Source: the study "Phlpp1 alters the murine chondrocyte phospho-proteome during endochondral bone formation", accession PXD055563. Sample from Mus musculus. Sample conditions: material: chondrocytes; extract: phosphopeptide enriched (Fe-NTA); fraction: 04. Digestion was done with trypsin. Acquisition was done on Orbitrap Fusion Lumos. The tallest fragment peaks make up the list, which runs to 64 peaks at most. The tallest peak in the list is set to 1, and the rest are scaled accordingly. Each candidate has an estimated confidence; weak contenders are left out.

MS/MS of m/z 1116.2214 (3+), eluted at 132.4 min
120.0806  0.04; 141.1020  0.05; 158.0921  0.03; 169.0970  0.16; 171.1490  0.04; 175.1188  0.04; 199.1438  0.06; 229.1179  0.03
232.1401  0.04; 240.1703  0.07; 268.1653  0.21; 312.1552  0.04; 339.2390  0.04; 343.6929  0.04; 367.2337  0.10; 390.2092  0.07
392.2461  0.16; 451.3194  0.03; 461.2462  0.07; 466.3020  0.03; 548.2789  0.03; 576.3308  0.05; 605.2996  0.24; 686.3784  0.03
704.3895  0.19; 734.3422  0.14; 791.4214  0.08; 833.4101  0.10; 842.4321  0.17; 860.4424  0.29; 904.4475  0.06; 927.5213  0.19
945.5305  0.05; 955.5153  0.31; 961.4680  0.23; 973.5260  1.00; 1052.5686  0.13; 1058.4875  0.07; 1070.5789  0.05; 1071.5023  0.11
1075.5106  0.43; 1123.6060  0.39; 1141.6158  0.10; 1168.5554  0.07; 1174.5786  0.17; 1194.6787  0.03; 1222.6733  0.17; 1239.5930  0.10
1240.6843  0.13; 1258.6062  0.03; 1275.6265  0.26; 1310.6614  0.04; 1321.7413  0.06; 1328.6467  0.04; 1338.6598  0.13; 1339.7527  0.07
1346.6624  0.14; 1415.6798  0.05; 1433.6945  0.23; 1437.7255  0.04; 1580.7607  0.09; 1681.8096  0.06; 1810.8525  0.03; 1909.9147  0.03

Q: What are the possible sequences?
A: [TMTpro]-SPSQSS[Phospho]LPAVVVETFSATVNGAVEGSAGTGR (fairly high, 95%)

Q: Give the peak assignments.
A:
175.12 y1 +R
232.14 y2 +G
390.21 y4 +GT
461.25 y5 +A
548.28 y6 +S
605.30 y7 +G
734.34 y8 +E
833.41 y9 +V
904.45 y10 +A
961.47 y11 +G
1075.51 y12 +N
1174.58 y13 +V
1275.63 y14 +T
1346.66 y15 +A
1433.69 y16 +S
1580.76 y17 +F
1681.81 y18 +T
1810.85 y19 +E
1909.91 y20 +V
392.25 b1 +[TMTpro]-S
576.33 b3 +PS
704.39 b4 +Q
791.42 b5 +S
1071.50 b7 +S[Phospho]L
1168.56 b8 +P
1239.59 b9 +A
1338.66 b10 +V
1437.73 b11 +V
158.09 y1-17
1058.49 y12-17
1258.61 y14-17
1328.65 y15-18
1415.68 y16-18
686.38 b4-18
860.44 b6-98
973.53 b7-98
1070.58 b8-98
1141.62 b9-98
1240.68 b10-98
1339.75 b11-98
1310.66 a10
141.10 int PA-28
169.10 int PA
171.15 int VV-28
199.14 int VV
229.12 int VE
268.17 int PAV
367.23 int PAVV
466.30 int PAVVV
120.08 imm(F)

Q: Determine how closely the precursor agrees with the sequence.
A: The deviation from the calculated m/z of 1116.2211 is +0.3 ppm.

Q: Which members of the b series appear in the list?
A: b1, b3, b4, b5, b7, b8, b9, b10 and b11.